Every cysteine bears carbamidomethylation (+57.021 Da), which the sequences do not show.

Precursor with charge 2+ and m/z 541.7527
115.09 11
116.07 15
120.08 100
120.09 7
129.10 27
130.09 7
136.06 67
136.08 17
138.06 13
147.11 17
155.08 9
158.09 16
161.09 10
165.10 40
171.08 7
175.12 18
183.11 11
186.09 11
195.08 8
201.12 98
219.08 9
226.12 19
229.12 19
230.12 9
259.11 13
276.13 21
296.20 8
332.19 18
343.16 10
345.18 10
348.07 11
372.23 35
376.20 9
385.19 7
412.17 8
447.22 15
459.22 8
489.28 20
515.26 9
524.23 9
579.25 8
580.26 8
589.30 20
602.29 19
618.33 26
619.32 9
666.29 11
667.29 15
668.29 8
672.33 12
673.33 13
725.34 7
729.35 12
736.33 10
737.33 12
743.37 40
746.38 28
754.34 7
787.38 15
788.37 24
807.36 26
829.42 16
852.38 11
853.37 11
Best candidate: FQAM(+15.99)AADGQK
Match confidence: confident
Alternatives: none
PTMs: oxidation on M4 | Formula: C45H71N13O16S | Precursor mass error: +4.2 ppm | Share of listed intensity explained: 29% | Bond coverage: 6 of 9 | Precursor neutral mass: 1081.491 Da
Ions assigned:
* 120.08 = Imm-F
* 129.10 = y1-H2O
* 130.09 = y1-NH3
* 147.11 = y1
* 259.11 = b2-NH3
* 276.13 = b2
* 332.19 = y3
* 447.22 = y4
* 589.30 = y6
* 672.33 = y7-CH4SO
* 736.33 = y7
* 743.37 = y8-CH4SO
* 807.36 = y8
Likely co-fragmented peptide: DINASGEM(+15.99)AR, 2+, precursor 540.24. Ions: y1 175.12, b2 229.12, b3 343.16, y5 579.25, y6 666.29, y7 737.33

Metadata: Digestion enzyme: trypsin. Acquisition: HCD on Orbitrap Exploris 240.